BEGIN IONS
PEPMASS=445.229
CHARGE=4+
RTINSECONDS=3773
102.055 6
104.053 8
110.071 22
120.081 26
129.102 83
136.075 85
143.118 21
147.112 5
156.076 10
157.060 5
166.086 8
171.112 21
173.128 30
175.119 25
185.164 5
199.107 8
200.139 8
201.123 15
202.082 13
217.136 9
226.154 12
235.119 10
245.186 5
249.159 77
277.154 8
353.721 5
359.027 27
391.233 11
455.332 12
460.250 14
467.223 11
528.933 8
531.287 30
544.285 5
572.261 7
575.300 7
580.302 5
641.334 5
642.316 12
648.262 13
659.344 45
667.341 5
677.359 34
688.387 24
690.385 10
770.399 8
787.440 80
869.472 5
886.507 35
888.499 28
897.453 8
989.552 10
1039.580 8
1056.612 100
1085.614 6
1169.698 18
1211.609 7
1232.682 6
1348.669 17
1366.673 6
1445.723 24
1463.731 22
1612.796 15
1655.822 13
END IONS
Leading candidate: SNIPHEGKHTPLYER 99%
Formula: C78H120N24O24
Explained intensity: 27%
Bonds covered: 7 of 14
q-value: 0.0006
Protein's organism: Mus musculus
Peak identities:
y1: 175.119
y3: 467.223
y4: 580.302
y5: 677.359
y11: 1366.673
y12: 1463.731
b2: 202.082
y5-H2O: 659.344
y7-H2O: 897.453
y10-H2O: 1211.609
y11-H2O: 1348.669
y12-H2O: 1445.723
immonium E: 102.055
immonium H: 110.071
immonium Y: 136.075

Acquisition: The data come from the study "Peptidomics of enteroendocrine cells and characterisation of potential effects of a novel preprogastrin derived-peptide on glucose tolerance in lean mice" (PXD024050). The sample was prepared from Mus musculus. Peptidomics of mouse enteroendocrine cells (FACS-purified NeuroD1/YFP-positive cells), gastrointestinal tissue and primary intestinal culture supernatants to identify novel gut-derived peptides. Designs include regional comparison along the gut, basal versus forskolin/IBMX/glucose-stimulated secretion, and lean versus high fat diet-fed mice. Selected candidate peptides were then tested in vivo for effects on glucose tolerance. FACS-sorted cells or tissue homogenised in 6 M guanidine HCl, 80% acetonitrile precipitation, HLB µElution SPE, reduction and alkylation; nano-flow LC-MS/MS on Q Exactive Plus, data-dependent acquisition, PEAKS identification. Peptides analyzed as is, no protease digest.